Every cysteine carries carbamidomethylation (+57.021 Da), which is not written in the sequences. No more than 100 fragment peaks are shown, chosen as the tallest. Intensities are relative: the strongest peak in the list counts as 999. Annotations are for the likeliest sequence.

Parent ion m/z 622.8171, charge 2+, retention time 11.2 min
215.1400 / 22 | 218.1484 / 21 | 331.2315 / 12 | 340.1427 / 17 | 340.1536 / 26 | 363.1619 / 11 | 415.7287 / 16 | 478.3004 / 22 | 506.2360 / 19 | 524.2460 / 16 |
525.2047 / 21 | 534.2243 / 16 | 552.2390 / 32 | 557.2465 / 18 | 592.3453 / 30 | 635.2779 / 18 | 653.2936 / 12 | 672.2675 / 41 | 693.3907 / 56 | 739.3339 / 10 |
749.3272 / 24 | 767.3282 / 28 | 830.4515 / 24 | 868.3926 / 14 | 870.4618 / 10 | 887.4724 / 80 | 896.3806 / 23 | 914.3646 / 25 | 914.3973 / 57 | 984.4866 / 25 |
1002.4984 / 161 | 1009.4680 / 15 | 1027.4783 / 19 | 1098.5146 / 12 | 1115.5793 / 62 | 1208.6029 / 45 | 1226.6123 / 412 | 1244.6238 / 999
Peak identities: 218.1484 -> y2; 331.2315 -> y3; 478.3004 -> y4; 592.3453 -> y5; 693.3907 -> y6; 830.4515 -> y7; 415.7287 -> y7(2+); 887.4724 -> y8; 1002.4984 -> y9; 1115.5793 -> y10; 552.2390 -> b5; 653.2936 -> b6; 767.3282 -> b7; 914.3973 -> b8; 1027.4783 -> b9; 1098.5146 -> b10; 984.4866 -> y9-H2O; 340.1536 -> b3-H2O; 534.2243 -> b5-H2O; 635.2779 -> b6-H2O; 749.3272 -> b7-H2O; 896.3806 -> b8-H2O; 1009.4680 -> b9-H2O; 215.1400 -> a2; 524.2460 -> a5; 739.3339 -> a7; 1244.6238 -> p; 363.1619 -> internal TNF
Proposed peptide: EIDGHTNFIAK
ID confidence: 0.99
Lower-ranked matches: none close
Chemical formula: C55H85N15O18; Precursor error: -0.0 ppm; Explained intensity: 75%; Bond coverage: 10 of 10; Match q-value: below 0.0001; Protein match: Dipeptidyl aminopeptidase A (STE13, P33894); Stretches of unproven order: none

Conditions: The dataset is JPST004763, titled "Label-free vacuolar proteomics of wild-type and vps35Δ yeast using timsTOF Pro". The sample material stems from Saccharomyces cerevisiae. Isolated vacuoles digested with the iST kit; label-free DDA-PASEF on a timsTOF Pro; searched against UniProt yeast with PEAKS Studio X at 1% FDR. The peptides result from digestion with trypsin. Analysis was carried out on timsTOF Pro.